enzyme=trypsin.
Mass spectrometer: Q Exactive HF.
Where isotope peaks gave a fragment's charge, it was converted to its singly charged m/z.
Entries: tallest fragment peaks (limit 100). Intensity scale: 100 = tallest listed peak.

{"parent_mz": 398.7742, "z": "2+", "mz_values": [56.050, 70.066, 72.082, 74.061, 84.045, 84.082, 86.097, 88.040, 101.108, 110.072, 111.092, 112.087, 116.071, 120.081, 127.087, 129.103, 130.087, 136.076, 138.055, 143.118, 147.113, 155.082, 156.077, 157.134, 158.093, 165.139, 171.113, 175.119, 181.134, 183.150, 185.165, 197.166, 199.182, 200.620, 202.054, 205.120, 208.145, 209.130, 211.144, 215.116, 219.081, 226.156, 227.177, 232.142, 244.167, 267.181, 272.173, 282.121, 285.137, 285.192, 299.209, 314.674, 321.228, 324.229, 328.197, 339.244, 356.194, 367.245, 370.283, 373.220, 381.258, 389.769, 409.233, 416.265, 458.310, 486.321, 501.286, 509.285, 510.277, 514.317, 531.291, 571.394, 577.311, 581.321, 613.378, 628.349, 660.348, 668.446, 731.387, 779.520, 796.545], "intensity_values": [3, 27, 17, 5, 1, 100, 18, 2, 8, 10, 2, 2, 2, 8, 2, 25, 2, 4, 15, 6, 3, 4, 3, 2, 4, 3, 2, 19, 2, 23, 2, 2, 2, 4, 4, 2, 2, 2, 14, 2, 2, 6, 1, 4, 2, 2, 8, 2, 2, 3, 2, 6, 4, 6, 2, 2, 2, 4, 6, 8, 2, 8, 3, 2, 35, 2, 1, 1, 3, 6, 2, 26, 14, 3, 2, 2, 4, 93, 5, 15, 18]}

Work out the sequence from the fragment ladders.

Converting the precursor at m/z 398.7742 (2+) to neutral mass gives 795.534 Da.

With water plus a proton (19.018) as the starting point, the y ladder from the C-terminus reads:
y1 175.119: +156.101 = R
y2 232.142: +57.023 = G
y4 458.310: +226.168 = a gap consistent with L/I + L/I
y5 571.394: +113.084 = L/I
y6 668.446: +97.052 = P
Subtracting the last y ion from MH+: 128.10 = K

b ladder (N-terminus first), start = proton (1.007):
b2 226.156: +225.149 = tentatively K + P, order unknown
b3 339.244: +113.088 = L/I

These singly charged ions give only part of the sequence: KPL[gap 226.168]GR. Any L could be I.

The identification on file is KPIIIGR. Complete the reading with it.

II accounts for the 226.168 gap (calc. 226.168).
The peptide's calculated mass is 795.533 Da.

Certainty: 98%
Peak annotations: 175.119: y1 | 232.142: y2 | 458.310: y4 | 571.394: y5 | 668.446: y6 | 226.156: b2 | 339.244: b3 | 158.093: y1-NH3 | 215.116: y2-NH3 | 328.197: y3-NH3 | 208.145: b2-H2O | 209.130: b2-NH3 | 321.228: b3-H2O | 101.108: a1 | 389.769: p-H2O++ | 796.545: p | 324.229: int PII | 70.066: imm(P) | 84.082: imm(K-NH3) | 86.097: imm(L/I) | 112.087: imm(R-NH3)